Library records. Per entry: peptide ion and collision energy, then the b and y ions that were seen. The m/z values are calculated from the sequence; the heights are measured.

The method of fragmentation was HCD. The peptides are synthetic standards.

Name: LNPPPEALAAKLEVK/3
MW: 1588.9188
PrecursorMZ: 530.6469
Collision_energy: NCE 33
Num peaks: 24
147.113 6 y1
228.134 28 b2
246.181 16 y2
308.705 1 y5^2
325.187 1 b3
344.224 1 y6^2
375.224 2 y3
379.742 2 y7^2
436.284 1 y8^2
471.803 1 y9^2
488.308 5 y4
536.324 2 y10^2
584.850 36 y11^2
616.403 3 y5
633.377 100 y12^2
681.903 69 y13^2
687.440 5 y6
738.925 1 y14^2
758.477 6 y7
871.561 3 y8
942.598 4 y9
1071.641 2 y10
1168.694 11 y11
1265.746 2 y12

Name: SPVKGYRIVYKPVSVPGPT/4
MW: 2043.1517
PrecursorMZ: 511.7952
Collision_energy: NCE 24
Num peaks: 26
120.066 2 y1
185.092 2 b2
217.118 22 y2
274.140 1 y3
284.160 2 b3
371.193 5 y4
394.724 1 b7^2
412.255 1 b4
441.258 1 y9^2
463.606 2 b12^3
496.629 7 b13^3
500.801 1 b9^2
525.640 1 b14^3
525.968 1 y14^3
558.663 15 b15^3
582.332 3 b10^2
591.014 3 b16^3
610.021 100 b17^3
646.380 4 b11^2
694.906 1 b12^2
744.440 1 b13^2
787.956 1 b14^2
788.441 1 b7
788.448 1 y14^2
837.490 3 b15^2
1163.657 1 b10

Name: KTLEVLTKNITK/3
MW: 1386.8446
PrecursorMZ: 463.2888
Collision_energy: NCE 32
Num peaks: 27
147.113 35 y1
230.150 32 b2
248.160 36 y2
302.195 5 y5^2
343.234 8 b3
352.719 11 y6^2
361.245 11 y3
409.261 16 y7^2
458.795 16 y8^2
472.277 23 b4
475.287 47 y4
514.311 26 b9^2
523.316 21 y9^2
570.853 6 b10^2
571.345 51 b5
579.858 23 y10^2
603.382 44 y5
621.377 14 b11^2
630.382 34 y11^2
684.429 15 b6
704.430 100 y6
785.477 9 b7
817.514 61 y7
913.572 4 b8
916.583 34 y8
1027.615 6 b9
1045.625 30 y9

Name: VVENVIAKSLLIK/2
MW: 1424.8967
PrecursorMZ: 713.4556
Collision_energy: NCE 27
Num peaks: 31
147.113 36 y1
199.144 52 b2
260.197 25 y2
328.187 14 b3
373.281 9 y3
442.230 42 b4
443.310 3 y8^2
470.777 1 b9^2
486.365 5 y4
492.844 3 y9^2
541.298 42 b5
549.866 32 y10^2
573.397 21 y5
583.861 4 b11^2
614.387 100 y11^2
640.403 1 b12^2
654.382 14 b6
663.921 36 y12^2
701.492 25 y6
725.419 7 b7
772.529 55 y7
853.514 2 b8
885.613 97 y8
940.546 5 b9
984.682 17 y9
1053.630 7 b10
1098.724 23 y10
1166.714 19 b11
1227.767 38 y11
1279.798 8 b12
1326.836 1 y12

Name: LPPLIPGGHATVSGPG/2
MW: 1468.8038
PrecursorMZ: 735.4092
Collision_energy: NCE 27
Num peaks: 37
173.092 27 y2
211.144 48 b2
230.114 12 y3
308.197 14 b3
317.146 10 y4
416.214 3 y5
420.204 4 y10^2
421.281 41 b4
468.730 1 y11^2
477.282 1 b10^2
517.262 2 y6
525.272 1 y12^2
527.806 2 b11^2
534.365 57 b5
577.340 1 b12^2
588.299 2 y7
620.856 1 b13^2
630.341 8 y14^2
631.418 1 b6
649.367 2 b14^2
678.867 81 y15^2
697.893 1 b15^2
725.358 2 y8
745.461 1 b8
782.379 2 y9
839.401 2 y10
882.520 1 b9
936.453 100 y11
953.557 1 b10
1049.537 11 y12
1054.604 2 b11
1153.673 6 b12
1162.621 3 y13
1240.705 3 b13
1259.674 59 y14
1297.726 5 b14
1356.727 1 y15

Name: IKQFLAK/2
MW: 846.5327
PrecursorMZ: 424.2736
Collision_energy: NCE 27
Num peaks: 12
147.113 17 y1
218.150 15 y2
242.186 15 b2
331.234 8 y3
367.732 50 y6^2
370.245 6 b3
478.302 19 y4
517.313 5 b4
606.361 100 y5
630.397 4 b5
701.434 5 b6
734.456 63 y6

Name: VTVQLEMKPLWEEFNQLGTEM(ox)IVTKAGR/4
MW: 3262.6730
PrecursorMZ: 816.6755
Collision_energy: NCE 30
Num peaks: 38
175.119 33 y1
201.123 100 b2
232.140 24 y2
303.178 44 y3
428.250 25 b4
431.272 19 y4
510.779 9 y9^2
532.320 58 y5
541.334 8 b5
589.814 78 y11^2
631.389 57 y6
646.356 51 y12^2
670.377 23 b6
710.385 17 y13^2
744.473 27 y7
767.406 42 y14^2
779.063 8 y20^3
821.762 12 y21^3
840.941 28 y15^2
865.442 21 y22^3
891.508 21 y8
905.462 34 y16^2
908.456 19 y23^3
946.151 15 y24^3
969.983 26 y17^2
988.837 9 y25^3
1020.551 29 y9
1021.860 9 y26^3
1030.528 14 b27^3
1055.542 8 y27^3
1121.598 20 y10
1122.572 11 b19^2
1139.649 13 b10
1168.091 64 y20^2
1178.620 64 y11
1291.704 19 y12
1297.659 11 y22^2
1419.762 12 y13

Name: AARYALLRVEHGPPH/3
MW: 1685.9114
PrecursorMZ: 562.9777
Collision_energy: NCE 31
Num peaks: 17
143.081 1 b2
156.077 30 y1
253.130 24 y2
299.183 1 b3
350.182 14 y3
407.204 13 y4
458.280 4 b8^2
544.263 4 y5
572.335 20 b10^2
613.344 2 y11^2
640.865 24 b11^2
646.367 1 b6
669.375 100 b12^2
694.875 2 y12^2
717.902 27 b13^2
766.428 4 b14^2
772.374 2 y7

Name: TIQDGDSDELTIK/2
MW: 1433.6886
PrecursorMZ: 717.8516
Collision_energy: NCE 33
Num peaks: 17
147.113 60 y1
215.139 83 b2
260.197 43 y2
343.198 13 b3
361.245 55 y3
458.225 4 b4
474.329 40 y4
489.243 4 y9^2
603.371 52 y5
610.786 9 y11^2
718.398 100 y6
805.430 60 y7
920.457 20 y8
977.479 78 y9
1074.459 10 b10
1092.505 96 y10
1220.564 44 y11

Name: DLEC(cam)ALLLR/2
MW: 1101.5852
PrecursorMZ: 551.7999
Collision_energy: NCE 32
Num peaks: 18
175.119 21 y1
229.118 52 b2
257.689 1 y4^2
288.203 25 y2
293.208 1 y5^2
358.161 13 b3
373.223 7 y6^2
401.287 39 y3
437.744 2 y7^2
494.286 1 y8^2
514.371 38 y4
518.192 2 b4
585.408 57 y5
589.229 4 b5
702.313 2 b6
745.439 100 y6
815.397 1 b7
874.482 86 y7

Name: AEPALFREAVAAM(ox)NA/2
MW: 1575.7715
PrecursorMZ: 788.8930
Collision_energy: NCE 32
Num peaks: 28
201.087 55 b2
204.098 60 y2
298.140 14 b3
351.133 83 y3
369.177 15 b4
393.219 16 b7^2
422.170 29 y4
457.740 2 b8^2
482.261 13 b5
493.208 17 y5
542.793 12 b10^2
578.311 17 b11^2
592.276 6 y6
613.830 6 b12^2
629.329 3 b6
688.853 7 y13^2
785.430 39 b7
914.473 14 b8
948.457 13 y9
985.510 45 b9
1084.579 100 b10
1095.525 24 y10
1155.616 74 b11
1208.609 16 y11
1226.653 65 b12
1279.646 9 y12
1373.688 15 b13
1376.699 23 y13

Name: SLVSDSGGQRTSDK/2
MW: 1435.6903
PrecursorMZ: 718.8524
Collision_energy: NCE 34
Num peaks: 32
147.113 10 y1
201.123 100 b2
262.140 6 y2
300.192 18 b3
349.172 4 y3
387.224 3 b4
396.204 1 y7^2
424.715 2 y8^2
450.219 5 y4
468.231 18 y9^2
502.251 1 b5
525.744 7 y10^2
569.260 34 y11^2
588.286 1 b12^2
589.283 2 b6
606.321 4 y5
618.794 38 y12^2
646.304 1 b7
675.336 7 y13^2
703.326 1 b8
734.379 3 y6
791.401 8 y7
831.384 3 b9
848.422 21 y8
935.454 48 y9
987.485 2 b10
1050.481 27 y10
1088.533 1 b11
1137.513 88 y11
1175.565 3 b12
1236.582 29 y12
1290.592 7 b13